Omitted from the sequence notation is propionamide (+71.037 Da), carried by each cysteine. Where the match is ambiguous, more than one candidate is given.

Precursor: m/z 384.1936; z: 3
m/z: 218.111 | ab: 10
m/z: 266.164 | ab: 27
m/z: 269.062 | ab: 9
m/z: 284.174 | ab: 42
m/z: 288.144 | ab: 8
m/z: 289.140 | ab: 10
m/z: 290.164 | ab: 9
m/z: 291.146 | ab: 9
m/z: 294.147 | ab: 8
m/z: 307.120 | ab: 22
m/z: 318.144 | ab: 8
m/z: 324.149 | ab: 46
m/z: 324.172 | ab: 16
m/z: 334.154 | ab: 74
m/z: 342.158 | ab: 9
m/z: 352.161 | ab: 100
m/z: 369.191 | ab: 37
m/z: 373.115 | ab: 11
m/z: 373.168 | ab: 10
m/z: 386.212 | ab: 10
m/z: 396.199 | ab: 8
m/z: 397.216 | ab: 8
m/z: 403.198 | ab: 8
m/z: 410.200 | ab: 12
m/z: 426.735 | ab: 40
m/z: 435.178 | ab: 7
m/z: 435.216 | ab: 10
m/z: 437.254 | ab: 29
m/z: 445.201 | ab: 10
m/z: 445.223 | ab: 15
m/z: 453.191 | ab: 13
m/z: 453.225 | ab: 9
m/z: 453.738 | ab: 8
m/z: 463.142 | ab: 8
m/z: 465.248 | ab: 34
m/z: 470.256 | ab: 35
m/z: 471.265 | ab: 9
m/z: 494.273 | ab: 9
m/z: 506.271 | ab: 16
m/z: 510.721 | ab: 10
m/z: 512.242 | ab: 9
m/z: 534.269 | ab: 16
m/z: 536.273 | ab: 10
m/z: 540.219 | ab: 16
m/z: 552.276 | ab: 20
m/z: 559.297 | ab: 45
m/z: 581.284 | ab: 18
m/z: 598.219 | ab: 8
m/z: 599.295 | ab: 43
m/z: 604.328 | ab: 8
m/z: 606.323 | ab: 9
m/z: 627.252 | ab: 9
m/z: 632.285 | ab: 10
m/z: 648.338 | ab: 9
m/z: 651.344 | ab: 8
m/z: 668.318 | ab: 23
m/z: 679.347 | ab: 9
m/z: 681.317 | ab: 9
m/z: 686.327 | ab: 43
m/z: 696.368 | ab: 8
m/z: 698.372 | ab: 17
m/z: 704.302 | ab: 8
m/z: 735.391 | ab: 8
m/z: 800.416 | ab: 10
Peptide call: HVDISEWHK 99%
Mass error: +2.0 ppm
Share of listed intensity explained: 55%
Bond coverage: 5 of 8
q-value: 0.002
From protein: Dihydropyrimidinase-related protein 2 (DPYSL2, Q16555)
Location: 138-146
Protein's organism: Homo sapiens
Order not fixed by the main ion series: H1-D3, H8-K9
Peak annotations:
m/z: 218.111 | ab: 10 | ann: ?
m/z: 266.164 | ab: 27 | ann: y2-H2O
m/z: 269.062 | ab: 9 | ann: ?
m/z: 284.174 | ab: 42 | ann: y2
m/z: 288.144 | ab: 8 | ann: ?
m/z: 289.140 | ab: 10 | ann: ?
m/z: 290.164 | ab: 9 | ann: ?
m/z: 291.146 | ab: 9 | ann: y4-H2O^2
m/z: 294.147 | ab: 8 | ann: ?
m/z: 307.120 | ab: 22 | ann: ?
m/z: 318.144 | ab: 8 | ann: ?
m/z: 324.149 | ab: 46 | ann: WH internal
m/z: 324.172 | ab: 16 | ann: a3
m/z: 334.154 | ab: 74 | ann: b3-H2O
m/z: 342.158 | ab: 9 | ann: ?
m/z: 352.161 | ab: 100 | ann: b3
m/z: 369.191 | ab: 37 | ann: ?
m/z: 373.115 | ab: 11 | ann: ?
m/z: 373.168 | ab: 10 | ann: ?
m/z: 386.212 | ab: 10 | ann: ?
m/z: 396.199 | ab: 8 | ann: ?
m/z: 397.216 | ab: 8 | ann: ?
m/z: 403.198 | ab: 8 | ann: ?
m/z: 410.200 | ab: 12 | ann: ?
m/z: 426.735 | ab: 40 | ann: ?
m/z: 435.178 | ab: 7 | ann: EWH-H2O internal
m/z: 435.216 | ab: 10 | ann: ?
m/z: 437.254 | ab: 29 | ann: a4
m/z: 445.201 | ab: 10 | ann: ?
m/z: 445.223 | ab: 15 | ann: ?
m/z: 453.191 | ab: 13 | ann: EWH internal
m/z: 453.225 | ab: 9 | ann: y3-NH3
m/z: 453.738 | ab: 8 | ann: ?
m/z: 463.142 | ab: 8 | ann: ?
m/z: 465.248 | ab: 34 | ann: b4
m/z: 470.256 | ab: 35 | ann: y3
m/z: 471.265 | ab: 9 | ann: ?
m/z: 494.273 | ab: 9 | ann: ?
m/z: 506.271 | ab: 16 | ann: ?
m/z: 510.721 | ab: 10 | ann: ?
m/z: 512.242 | ab: 9 | ann: ?
m/z: 534.269 | ab: 16 | ann: b5-H2O
m/z: 536.273 | ab: 10 | ann: ?
m/z: 540.219 | ab: 16 | ann: SEWH internal
m/z: 552.276 | ab: 20 | ann: b5
m/z: 559.297 | ab: 45 | ann: ?
m/z: 581.284 | ab: 18 | ann: y4-H2O
m/z: 598.219 | ab: 8 | ann: ?
m/z: 599.295 | ab: 43 | ann: y4
m/z: 604.328 | ab: 8 | ann: ?
m/z: 606.323 | ab: 9 | ann: ?
m/z: 627.252 | ab: 9 | ann: ?
m/z: 632.285 | ab: 10 | ann: ?
m/z: 648.338 | ab: 9 | ann: ?
m/z: 651.344 | ab: 8 | ann: ?
m/z: 668.318 | ab: 23 | ann: y5-H2O
m/z: 679.347 | ab: 9 | ann: ?
m/z: 681.317 | ab: 9 | ann: b6
m/z: 686.327 | ab: 43 | ann: y5
m/z: 696.368 | ab: 8 | ann: ?
m/z: 698.372 | ab: 17 | ann: ?
m/z: 704.302 | ab: 8 | ann: ?
m/z: 735.391 | ab: 8 | ann: ?
m/z: 800.416 | ab: 10 | ann: ?

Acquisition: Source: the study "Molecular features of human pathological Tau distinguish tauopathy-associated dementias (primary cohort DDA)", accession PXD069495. The sample was sourced from Homo sapiens. Proteolysis: trypsin. Recorded on timsTOF Pro.